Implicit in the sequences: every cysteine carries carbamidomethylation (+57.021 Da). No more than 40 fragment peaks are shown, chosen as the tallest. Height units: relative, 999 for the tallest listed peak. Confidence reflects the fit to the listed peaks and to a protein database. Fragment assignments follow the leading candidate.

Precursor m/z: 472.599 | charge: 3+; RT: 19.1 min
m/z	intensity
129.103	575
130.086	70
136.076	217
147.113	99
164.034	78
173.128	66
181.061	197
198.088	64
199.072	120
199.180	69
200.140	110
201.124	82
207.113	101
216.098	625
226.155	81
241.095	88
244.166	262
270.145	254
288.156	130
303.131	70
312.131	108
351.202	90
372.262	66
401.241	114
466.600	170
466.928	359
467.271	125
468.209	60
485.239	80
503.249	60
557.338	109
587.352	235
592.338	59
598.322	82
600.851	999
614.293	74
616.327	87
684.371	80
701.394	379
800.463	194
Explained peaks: 147.113 is y_1 +K, 244.166 is y_2 +P, 372.262 is y_3 +K, 587.352 is y_6 +GSA, 701.394 is y_7 +N, 351.202 is y_7++, 800.463 is y_8 +V, 557.338 is y_11++ +SLL, 600.851 is y_12++ +S, 216.098 is b_2 +SQ, 303.131 is b_3 +S, 503.249 is b_5 +SL, 616.327 is b_6 +L, 129.103 is y_1-H2O, 130.086 is y_1-NH3, 226.155 is y_2-H2O, 684.371 is y_7-NH3, 592.338 is y_12-NH3++, 198.088 is b_2-H2O, 199.072 is b_2-NH3, 485.239 is b_5-H2O, 598.322 is b_6-H2O, 466.600 is precursor-H2O+++, 466.928 is precursor-NH3+++, 173.128 is internal-SL-CO, 200.140 is internal-AK, 201.124 is internal-SL, 270.145 is internal-SSL-H2O, 288.156 is internal-SSL, 401.241 is internal-SSLL
Top candidate: SQSSLLVNGSAKPK
Confidence: very strong
Elemental formula: C60H106N18O21
Theoretical neutral mass: 1414.7780 Da
Share of listed intensity explained: 84%
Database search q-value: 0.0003
Measured neutral mass: 1414.775 Da

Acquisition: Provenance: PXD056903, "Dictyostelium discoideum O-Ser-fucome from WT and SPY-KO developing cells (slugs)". Organism of origin: Dictyostelium discoideum. Recorded for this sample: strain: AX3; genotype: wild type; treatment: immunoprecipitation with anti-O-Ser-fucose antibody; extract: anti-FOS immunoprecipitate. Peptides were generated by digestion with trypsin. For these measurements the instrument was Q Exactive Plus and fragmentation was done by HCD.